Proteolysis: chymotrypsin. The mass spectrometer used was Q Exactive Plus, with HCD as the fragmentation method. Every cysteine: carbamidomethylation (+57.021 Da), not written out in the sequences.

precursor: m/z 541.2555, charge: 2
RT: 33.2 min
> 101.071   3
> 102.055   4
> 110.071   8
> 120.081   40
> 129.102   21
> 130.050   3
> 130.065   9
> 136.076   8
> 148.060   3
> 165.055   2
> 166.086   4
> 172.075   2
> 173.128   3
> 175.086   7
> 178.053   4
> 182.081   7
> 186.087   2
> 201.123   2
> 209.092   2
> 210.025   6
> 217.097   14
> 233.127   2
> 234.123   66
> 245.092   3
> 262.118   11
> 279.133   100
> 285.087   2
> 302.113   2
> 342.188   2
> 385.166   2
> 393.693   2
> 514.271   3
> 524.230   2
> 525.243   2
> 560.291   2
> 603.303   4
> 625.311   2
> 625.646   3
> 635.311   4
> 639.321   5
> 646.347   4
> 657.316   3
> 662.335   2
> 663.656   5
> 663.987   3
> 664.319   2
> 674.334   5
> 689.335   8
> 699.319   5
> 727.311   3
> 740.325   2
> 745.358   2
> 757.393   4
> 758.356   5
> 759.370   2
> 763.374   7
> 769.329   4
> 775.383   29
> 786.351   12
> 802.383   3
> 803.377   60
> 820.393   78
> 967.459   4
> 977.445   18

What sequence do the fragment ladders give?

Precursor (2+) at m/z 541.2555: neutral mass 1080.496 Da.

y ions: C-terminus first, starting mass water plus a proton (19.018):
y1 182.081: +163.063 = Y
y2 279.133: +97.052 = P
y? 635.311: +356.178 = a stretch that the mass alone does not identify
y? 763.374: +128.063 = Q
y? 820.393: +57.019 = G
y? 967.459: +147.066 = F
The gap from the last y ion to the whole peptide (MH+) is 114.04, which corresponds to N

Reading the b ions from the N-terminus, with a proton (1.007) as the start:
b2 262.118: +261.111 = a gap that could be F + N
b? 603.303: +341.185 = a stretch that the mass alone does not identify
b? 674.334: +71.031 = A
b? 803.377: +129.043 = E
Step from the final b ion to the whole peptide (MH+ - H2O): 260.12 = a gap that could be L/I + M(+15.99), or P + Y

Between the cleavages of b 603.303 and y 635.311, by the precursor mass: 156.10 = R

The peptide in the match is NFGQRAEPY, at 1080.499 Da by calculation.

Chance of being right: 99%
Annotation:
182.08: y_1
279.13: y_2
635.31: y_5
763.37: y_6
820.39: y_7
967.46: y_8
262.12: b_2
603.30: b_5
674.33: b_6
803.38: b_7
745.36: y_6-H2O
802.38: y_7-H2O
245.09: b_2-NH3
302.11: b_3-NH3
657.32: b_6-NH3
786.35: b_7-NH3
234.12: a_2
775.38: a_7
186.09: internal GQ
342.19: internal GQR
101.07: imm Q
102.06: imm E
120.08: imm F
136.08: imm Y